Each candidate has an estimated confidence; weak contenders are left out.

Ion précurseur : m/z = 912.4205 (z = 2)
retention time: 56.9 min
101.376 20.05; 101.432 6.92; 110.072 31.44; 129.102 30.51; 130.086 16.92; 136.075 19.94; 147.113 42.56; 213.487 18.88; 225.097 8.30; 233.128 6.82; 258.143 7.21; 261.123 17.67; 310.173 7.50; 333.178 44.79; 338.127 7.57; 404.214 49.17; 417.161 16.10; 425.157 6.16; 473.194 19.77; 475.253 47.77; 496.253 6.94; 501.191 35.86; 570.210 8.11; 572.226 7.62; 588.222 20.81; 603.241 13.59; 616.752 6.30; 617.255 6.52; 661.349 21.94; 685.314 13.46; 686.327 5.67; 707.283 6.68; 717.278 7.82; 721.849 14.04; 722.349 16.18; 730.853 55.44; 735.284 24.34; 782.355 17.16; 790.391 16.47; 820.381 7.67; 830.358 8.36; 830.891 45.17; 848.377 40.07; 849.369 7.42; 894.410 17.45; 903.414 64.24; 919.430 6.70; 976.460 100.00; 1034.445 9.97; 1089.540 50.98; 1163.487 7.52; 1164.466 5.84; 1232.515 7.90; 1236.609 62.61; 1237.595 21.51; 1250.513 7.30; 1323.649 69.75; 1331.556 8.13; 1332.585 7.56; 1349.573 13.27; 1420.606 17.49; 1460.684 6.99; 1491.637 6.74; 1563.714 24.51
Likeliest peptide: YPCHSFIGEESVAAGEK - secure, 99%
Calculated monoisotopic mass: 1822.8196 Da; Error: +3.8 ppm; Cleavages seen: 15 of 16; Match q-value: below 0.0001; Species: Mus musculus; Residues the ladder does not order: G15-E16
Matched peaks: y10+ = 976.46 | y13+ = 1323.65 | p-H2O++ = 903.41 | y12+ = 1236.61 | y14++ = 730.85 | y11+ = 1089.54 | y4+ = 404.21 | y5+ = 475.25 | y16++ = 830.89 | y3+ = 333.18 | y1+ = 147.11 | b7+ = 848.38 | b4+ = 501.19 | imm. H = 110.07 | y1-H2O+ = 129.10 | y15+ = 1563.71 | b6+ = 735.28 | y7+ = 661.35 | b5+ = 588.22 | imm. Y = 136.08 | a4+ = 473.19 | b2+ = 261.12 | b13+ = 1420.61 | y15++ = 782.36 | y1-NH3+ = 130.09 | y8+ = 790.39 | y14-NH3++ = 722.35 | y14-H2O++ = 721.85 | int(PCHSFI) = 685.31 | b12+ = 1349.57 | b9+ = 1034.45 | b7-H2O+ = 830.36 | int(HS) = 225.10 | b12-H2O+ = 1331.56 | b5-H2O+ = 570.21 | b11-H2O+ = 1232.52 | b6-H2O+ = 717.28 | a7+ = 820.38 | int(PCHSF) = 572.23 | int(PCH) = 338.13 | b10+ = 1163.49 | b11+ = 1250.51 | y2-H2O+ = 258.14 | y14+ = 1460.68 | a2+ = 233.13 | b14+ = 1491.64 | y9+ = 919.43 | b11-H2O++ 13C = 617.26 | b11-H2O++ = 616.75 | int(PCHS) = 425.16

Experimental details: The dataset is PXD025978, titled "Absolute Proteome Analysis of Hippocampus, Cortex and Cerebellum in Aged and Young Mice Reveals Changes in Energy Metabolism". Species of origin: Mus musculus. Conditions of this sample: strain: C57BL/10J; extract: SDS lysate, MED FASP LysC and trypsin digest. For digestion, trypsin was used. Tandem mass spectra were obtained on Q Exactive HF by means of HCD fragmentation.